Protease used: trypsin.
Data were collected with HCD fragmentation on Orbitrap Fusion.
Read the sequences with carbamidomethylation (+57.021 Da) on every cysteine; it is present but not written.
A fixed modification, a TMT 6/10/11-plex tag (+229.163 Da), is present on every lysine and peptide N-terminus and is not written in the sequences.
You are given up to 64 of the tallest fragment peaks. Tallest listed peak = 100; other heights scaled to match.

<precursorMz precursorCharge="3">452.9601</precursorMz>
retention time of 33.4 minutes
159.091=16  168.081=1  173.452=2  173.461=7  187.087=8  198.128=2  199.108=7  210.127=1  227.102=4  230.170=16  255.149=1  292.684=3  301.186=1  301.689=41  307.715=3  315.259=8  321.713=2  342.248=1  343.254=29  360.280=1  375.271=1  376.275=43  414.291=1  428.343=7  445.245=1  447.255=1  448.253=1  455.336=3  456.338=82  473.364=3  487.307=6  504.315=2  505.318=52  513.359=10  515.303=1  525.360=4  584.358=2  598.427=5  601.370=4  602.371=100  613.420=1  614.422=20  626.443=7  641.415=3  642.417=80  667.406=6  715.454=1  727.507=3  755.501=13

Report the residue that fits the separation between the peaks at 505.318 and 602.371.
The gap amounts to 97.053; the matching residue is proline (P) at residue mass 97.053.

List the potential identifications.
LLWLPEK (confident)

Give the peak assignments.
159.091: immonium W
199.108: internal PE-CO
227.102: internal PE
230.170: intact tag
292.684: y3-H2O^2
301.689: y3^2
315.259: a1
343.254: b1
376.275: y1
428.343: a2
456.338: b2
487.307: y2-H2O
505.318: y2
584.358: y3-H2O
602.371: y3
614.422: a3
642.417: b3
715.454: y4
727.507: a4
755.501: b4

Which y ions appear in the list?
y1, y2, y3 and y4.

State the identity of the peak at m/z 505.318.
Identity of m/z 505.318: y2 - the last 2 residues (EK), charge 1+.

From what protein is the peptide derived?
Cilia- and flagella-associated protein 107 (CFAP107, Q8N1D5), residues 122 to 128.